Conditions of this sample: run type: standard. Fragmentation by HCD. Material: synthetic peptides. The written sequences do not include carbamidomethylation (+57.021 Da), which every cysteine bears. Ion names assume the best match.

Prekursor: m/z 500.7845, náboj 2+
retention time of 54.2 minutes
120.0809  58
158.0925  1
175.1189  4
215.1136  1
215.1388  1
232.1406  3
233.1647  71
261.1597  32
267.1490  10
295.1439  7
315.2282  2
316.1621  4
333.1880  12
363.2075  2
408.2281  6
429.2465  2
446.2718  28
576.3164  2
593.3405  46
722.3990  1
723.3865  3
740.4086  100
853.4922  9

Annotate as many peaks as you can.
y1 +R	175.1189
y2 +G	232.1406
y3 +T	333.1880
y4 +L	446.2718
y5 +F	593.3405
y6 +F	740.4086
y7 +L	853.4922
b2 +FL	261.1597
b3 +F	408.2281
y1-NH3	158.0925
y2-NH3	215.1136
y3-NH3	316.1621
y4-NH3	429.2465
y5-NH3	576.3164
y6-H2O	722.3990
y6-NH3	723.3865
a2	233.1647
int LT	215.1388
int FF-CO	267.1490
int FF	295.1439
imm(F)	120.0809

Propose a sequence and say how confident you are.
FLFFLTGR
Confidence: 0.99
Runners-up: n/a

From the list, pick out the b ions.
b2 and b3.

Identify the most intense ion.
m/z 740.4086 is identified as y6, representing the last 6 residues (FFLTGR), charge 1+.